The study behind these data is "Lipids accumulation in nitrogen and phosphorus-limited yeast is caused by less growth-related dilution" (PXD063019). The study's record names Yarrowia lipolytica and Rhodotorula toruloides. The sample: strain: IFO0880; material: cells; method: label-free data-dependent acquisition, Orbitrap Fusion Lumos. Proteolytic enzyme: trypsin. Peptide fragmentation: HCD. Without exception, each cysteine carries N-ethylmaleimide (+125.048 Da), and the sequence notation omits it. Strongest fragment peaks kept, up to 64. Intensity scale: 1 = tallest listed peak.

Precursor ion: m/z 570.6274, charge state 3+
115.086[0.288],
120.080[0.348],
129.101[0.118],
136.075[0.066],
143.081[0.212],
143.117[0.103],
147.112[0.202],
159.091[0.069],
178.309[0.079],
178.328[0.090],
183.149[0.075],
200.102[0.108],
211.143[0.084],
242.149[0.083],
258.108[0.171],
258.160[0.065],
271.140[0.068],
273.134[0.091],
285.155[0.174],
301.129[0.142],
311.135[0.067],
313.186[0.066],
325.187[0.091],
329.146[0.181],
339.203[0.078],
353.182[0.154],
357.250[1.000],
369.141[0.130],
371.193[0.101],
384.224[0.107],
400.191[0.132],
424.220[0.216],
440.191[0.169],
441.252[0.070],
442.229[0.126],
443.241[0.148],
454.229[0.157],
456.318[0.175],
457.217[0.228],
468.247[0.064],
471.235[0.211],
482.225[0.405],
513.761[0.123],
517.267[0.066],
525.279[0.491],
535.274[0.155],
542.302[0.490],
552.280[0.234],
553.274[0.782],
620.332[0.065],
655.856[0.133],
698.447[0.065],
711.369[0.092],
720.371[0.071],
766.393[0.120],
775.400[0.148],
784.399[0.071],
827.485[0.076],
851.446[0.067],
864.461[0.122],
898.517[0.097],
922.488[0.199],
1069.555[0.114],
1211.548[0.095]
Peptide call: AAQEAGLFAEEIVPIK with an aluminium ion in place of three protons (+23.958 Da) (unlocalised)
Match probability: 90%
Labelled peaks: 147.112 y1 +K, 357.250 y3 +PI, 456.318 y4 +V, 698.447 y6 +EI, 851.446 y7 +E[Cation:Al], 922.488 y8 +A, 1069.555 y9 +F, 535.274 y9^2, 620.332 y11^2 +GL, 655.856 y12^2 +A, 720.371 y13^2 +E, 784.399 y14^2 +Q, 143.081 b2 +AA, 271.140 b3 +Q, 400.191 b4 +E, 129.101 y1-H2O, 711.369 y13-H2O^2, 775.400 y14-H2O^2, 115.086 a2, 242.149 internal AGL, 258.108 internal EAG, 311.135 internal AQE-H2O, 329.146 internal AQE, 371.193 internal EAGL, 120.080 immonium F